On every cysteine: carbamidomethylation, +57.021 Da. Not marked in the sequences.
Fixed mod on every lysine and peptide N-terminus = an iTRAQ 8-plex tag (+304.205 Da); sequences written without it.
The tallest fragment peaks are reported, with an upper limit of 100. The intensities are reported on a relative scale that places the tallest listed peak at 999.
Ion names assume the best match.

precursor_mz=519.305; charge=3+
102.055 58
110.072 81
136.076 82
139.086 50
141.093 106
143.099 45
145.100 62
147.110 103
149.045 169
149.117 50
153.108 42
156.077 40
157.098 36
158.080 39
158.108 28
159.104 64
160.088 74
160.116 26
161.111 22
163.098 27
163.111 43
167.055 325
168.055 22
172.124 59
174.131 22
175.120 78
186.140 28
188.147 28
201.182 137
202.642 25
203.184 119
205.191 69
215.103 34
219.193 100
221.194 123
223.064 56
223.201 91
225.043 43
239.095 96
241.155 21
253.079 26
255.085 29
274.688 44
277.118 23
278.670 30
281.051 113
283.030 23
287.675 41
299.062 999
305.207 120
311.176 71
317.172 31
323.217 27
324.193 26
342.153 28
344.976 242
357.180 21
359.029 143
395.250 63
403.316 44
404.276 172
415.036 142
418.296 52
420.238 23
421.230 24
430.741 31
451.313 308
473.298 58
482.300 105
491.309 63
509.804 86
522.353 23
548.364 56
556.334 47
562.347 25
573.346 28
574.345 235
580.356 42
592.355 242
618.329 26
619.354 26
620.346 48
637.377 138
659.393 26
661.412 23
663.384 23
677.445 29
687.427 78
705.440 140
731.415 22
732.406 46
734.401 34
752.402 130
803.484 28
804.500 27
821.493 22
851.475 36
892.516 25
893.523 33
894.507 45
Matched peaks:
102.055 imm E
305.207 tag ion
404.276 b1
451.313 y1
473.298 b2-H2O
491.309 b2
562.347 y2-H2O
574.345 b3-H2O
580.356 y2
592.355 b3
620.346 y3-NH3
637.377 y3
677.445 a4
687.427 b4-H2O
705.440 b4
752.402 y4
804.500 b5
851.475 y5
Matches: {"VSTIVDGEK": "confident"}
Modifications: only the fixed ones
Calculated monoisotopic mass: 1554.9078 Da
Share of listed intensity explained: 26%
Bonds covered: 8 of 8
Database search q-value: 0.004
Protein: Peptidase M28 domain-containing protein (C7M84_012066, A0A423SZU1)
Residues: 76-84
Organism: Penaeus vannamei
Residues the ladder does not order: none

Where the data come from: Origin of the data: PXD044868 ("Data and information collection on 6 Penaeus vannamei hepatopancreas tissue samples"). Species: Penaeus vannamei. Experimental condition: material: hepatopancreas; treatment: white spot syndrome virus infection; time: 12 h post infection. Cleaved with trypsin. Mass spectrometer: Q Exactive HF.